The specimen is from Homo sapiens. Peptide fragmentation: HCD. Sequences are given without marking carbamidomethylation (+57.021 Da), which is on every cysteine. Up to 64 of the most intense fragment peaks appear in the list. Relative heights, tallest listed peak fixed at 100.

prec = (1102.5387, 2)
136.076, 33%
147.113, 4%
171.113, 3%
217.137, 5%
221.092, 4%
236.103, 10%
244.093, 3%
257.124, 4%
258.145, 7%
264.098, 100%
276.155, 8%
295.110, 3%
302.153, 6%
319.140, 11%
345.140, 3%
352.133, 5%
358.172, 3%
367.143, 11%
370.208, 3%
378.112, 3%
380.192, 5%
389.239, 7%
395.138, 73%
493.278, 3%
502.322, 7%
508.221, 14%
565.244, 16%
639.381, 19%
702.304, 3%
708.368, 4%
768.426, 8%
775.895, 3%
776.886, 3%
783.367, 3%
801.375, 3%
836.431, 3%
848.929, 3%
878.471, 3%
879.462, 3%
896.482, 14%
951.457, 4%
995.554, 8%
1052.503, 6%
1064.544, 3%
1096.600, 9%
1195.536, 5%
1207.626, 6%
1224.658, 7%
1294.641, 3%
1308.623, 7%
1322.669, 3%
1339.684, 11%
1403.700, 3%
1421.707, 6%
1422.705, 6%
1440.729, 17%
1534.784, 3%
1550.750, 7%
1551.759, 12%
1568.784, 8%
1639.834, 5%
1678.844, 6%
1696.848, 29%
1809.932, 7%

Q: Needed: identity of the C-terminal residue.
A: Lysine, K.

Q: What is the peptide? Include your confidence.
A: [Carbamyl]-GYMIGAQTDQTVQEHLIEK
How sure: 0.99

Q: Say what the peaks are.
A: 147.11 = y_1 | 276.16 = y_2 | 389.24 = y_3 | 502.32 = y_4 | 639.38 = y_5 | 768.43 = y_6 | 896.48 = y_7 | 995.55 = y_8 | 1096.60 = y_9 | 1224.66 = y_10 | 1339.68 = y_11 | 1440.73 = y_12 | 1568.78 = y_13 | 1639.83 = y_14 | 1696.85 = y_15 | 848.93 = y_15++ | 1809.93 = y_16 | 264.10 = b_2 | 395.14 = b_3 | 508.22 = b_4 | 565.24 = b_5 | 258.15 = y_2-H2O | 878.47 = y_7-H2O | 879.46 = y_7-NH3 | 1207.63 = y_10-NH3 | 1322.67 = y_11-NH3 | 1551.76 = y_13-NH3 | 775.90 = y_13-H2O++ | 1678.84 = y_15-H2O | 236.10 = a_2 | 367.14 = a_3 | 171.11 = int. IG | 244.09 = int. DQ | 257.12 = int. GAQ | 295.11 = int. YM | 302.15 = int. MIG | 345.14 = int. QTD | 358.17 = int. GAQT | 370.21 = int. IGAQ | 380.19 = int. EHL | 493.28 = int. EHLI | 136.08 = Y immonium